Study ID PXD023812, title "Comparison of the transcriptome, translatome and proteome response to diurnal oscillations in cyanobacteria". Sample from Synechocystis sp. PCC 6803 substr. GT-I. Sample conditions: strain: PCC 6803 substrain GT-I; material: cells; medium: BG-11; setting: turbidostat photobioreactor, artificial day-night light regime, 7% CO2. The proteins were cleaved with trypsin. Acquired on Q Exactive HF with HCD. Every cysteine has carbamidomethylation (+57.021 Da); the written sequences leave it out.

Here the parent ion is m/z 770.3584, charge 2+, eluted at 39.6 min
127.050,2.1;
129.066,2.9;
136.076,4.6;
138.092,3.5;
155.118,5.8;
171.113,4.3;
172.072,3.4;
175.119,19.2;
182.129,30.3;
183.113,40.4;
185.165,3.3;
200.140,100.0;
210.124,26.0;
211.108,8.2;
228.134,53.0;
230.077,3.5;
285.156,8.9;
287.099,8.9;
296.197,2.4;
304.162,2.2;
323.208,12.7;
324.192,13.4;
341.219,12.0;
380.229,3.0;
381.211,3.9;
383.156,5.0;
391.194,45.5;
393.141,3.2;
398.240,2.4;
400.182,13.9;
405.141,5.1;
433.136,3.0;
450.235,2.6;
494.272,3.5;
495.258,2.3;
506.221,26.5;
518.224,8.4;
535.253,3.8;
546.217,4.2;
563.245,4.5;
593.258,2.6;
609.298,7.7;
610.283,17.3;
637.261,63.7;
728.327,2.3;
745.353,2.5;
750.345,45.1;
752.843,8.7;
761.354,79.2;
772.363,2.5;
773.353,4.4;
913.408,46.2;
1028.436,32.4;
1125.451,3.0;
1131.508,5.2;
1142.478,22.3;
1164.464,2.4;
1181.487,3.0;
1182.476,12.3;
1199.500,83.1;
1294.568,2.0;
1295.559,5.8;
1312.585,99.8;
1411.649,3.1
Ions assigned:
m/z 136.076: Imm-Y
m/z 171.113: LG internal
m/z 172.072: GN internal
m/z 175.119: y(1)+
m/z 200.140: a(2)+
m/z 210.124: b(2)-H2O+
m/z 211.108: b(2)-NH3+
m/z 228.134: b(2)+
m/z 230.077: ND internal
m/z 285.156: LGN internal
m/z 287.099: GND internal
m/z 304.162: y(2)+
m/z 323.208: b(3)-H2O+
m/z 324.192: b(3)-NH3+
m/z 341.219: b(3)+
m/z 380.229: b(4)-H2O+
m/z 381.211: b(4)-NH3+
m/z 391.194: y(3)+
m/z 393.141: NDY internal
m/z 398.240: b(4)+
m/z 400.182: LGND internal
m/z 494.272: b(5)-H2O+
m/z 495.258: b(5)-NH3+
m/z 506.221: y(4)+
m/z 609.298: b(6)-H2O+
m/z 610.283: b(6)-NH3+
m/z 637.261: y(5)+
m/z 750.345: y(6)+
m/z 761.354: precursor-H2O++
m/z 772.363: b(7)-H2O+
m/z 773.353: b(7)-NH3+
m/z 913.408: y(7)+
m/z 1028.436: y(8)+
m/z 1125.451: y(9)-NH3+
m/z 1131.508: b(10)-H2O+
m/z 1142.478: y(9)+
m/z 1181.487: y(10)-H2O+
m/z 1182.476: y(10)-NH3+
m/z 1199.500: y(10)+
m/z 1294.568: y(11)-H2O+
m/z 1295.559: y(11)-NH3+
m/z 1312.585: y(11)+
m/z 1411.649: y(12)+
Leading candidate: QVLGNDYIMDSER [99%]
Molecular formula: C64H102N18O24S
Calculated mass: 1538.7035 Da
Mass error: -0.8 ppm
Explained intensity: 86%
Bond coverage: 12 of 12
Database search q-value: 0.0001
Protein: Phycobilisome 32.1 kDa linker polypeptide, phycocyanin-associated, rod 1 (cpcC1, P73203)
Organism: Synechocystis sp.